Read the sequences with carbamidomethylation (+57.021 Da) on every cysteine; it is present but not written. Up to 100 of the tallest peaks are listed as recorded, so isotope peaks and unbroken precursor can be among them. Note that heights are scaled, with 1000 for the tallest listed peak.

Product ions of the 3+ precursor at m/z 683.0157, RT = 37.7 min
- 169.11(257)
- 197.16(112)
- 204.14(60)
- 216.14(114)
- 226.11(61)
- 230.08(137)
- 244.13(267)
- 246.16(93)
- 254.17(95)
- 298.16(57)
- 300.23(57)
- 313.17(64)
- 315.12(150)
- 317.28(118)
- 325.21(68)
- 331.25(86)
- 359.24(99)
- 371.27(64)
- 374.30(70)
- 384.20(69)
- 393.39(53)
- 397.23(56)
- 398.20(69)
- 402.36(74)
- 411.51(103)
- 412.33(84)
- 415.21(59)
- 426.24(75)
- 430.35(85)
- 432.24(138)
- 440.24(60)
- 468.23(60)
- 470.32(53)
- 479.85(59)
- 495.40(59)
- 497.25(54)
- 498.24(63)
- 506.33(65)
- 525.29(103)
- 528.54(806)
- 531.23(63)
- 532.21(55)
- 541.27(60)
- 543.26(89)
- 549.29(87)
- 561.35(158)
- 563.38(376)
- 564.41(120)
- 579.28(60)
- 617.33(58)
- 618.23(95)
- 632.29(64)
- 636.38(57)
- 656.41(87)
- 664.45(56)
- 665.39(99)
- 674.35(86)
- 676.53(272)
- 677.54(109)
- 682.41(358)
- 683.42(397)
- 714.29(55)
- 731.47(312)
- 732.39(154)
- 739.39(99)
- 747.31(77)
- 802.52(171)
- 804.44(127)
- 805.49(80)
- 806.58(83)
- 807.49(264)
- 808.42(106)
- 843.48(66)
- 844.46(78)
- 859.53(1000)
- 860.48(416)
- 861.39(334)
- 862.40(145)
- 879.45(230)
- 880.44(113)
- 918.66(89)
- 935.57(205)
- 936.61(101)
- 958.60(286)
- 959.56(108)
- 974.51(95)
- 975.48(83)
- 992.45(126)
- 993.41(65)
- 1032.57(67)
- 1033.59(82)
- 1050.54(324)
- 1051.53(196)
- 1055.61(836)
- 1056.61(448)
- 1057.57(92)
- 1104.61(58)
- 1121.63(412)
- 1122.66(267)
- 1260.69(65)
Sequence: TQTAFSEGGLPVGAGLEDLGK, almost certain
PTMs: none
Elemental formula: C89H143N23O32
Error: -0.8 ppm
Matched intensity: 47%
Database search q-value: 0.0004
Precursor neutral mass: 2046.025 Da
Residues the ladder does not order: T1-Q2, E7-G9, G20-K21
Matched peaks: 204.14 [y2+]; 230.08 [b2+]; 300.23 [y3-NH3+]; 313.17 [b3-H2O+]; 317.28 [y3+]; 331.25 [b3+]; 374.30 [a4+]; 384.20 [b4-H2O+]; 402.36 [b4+]; 430.35 [y9++]; 432.24 [y4+]; 479.85 [y10++]; 528.54 [y11++]; 531.23 [b5-H2O+]; 549.29 [b5+]; 561.35 [y5+]; 636.38 [b6+]; 656.41 [y6-H2O+]; 674.35 [y6+]; 731.47 [y7+]; 732.39 [y7+ iso1]; 747.31 [b7-H2O+]; 802.52 [y8+]; 804.44 [b8-H2O+]; 805.49 [b8-H2O+ iso1]; 859.53 [y9+]; 860.48 [y9+ iso1]; 879.45 [b9+]; 880.44 [b9+ iso1]; 958.60 [y10+]; 959.56 [y10+ iso1]; 974.51 [b10-H2O+]; 992.45 [b10+]; 993.41 [b10+ iso1]; 1055.61 [y11+]; 1056.61 [y11+ iso1]

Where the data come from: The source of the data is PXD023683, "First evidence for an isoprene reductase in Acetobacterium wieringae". Protein cleavage by trypsin. Instrument and fragmentation method: Orbitrap Fusion Lumos, HCD. MS2 resolution: low (0.5 m/z tolerance).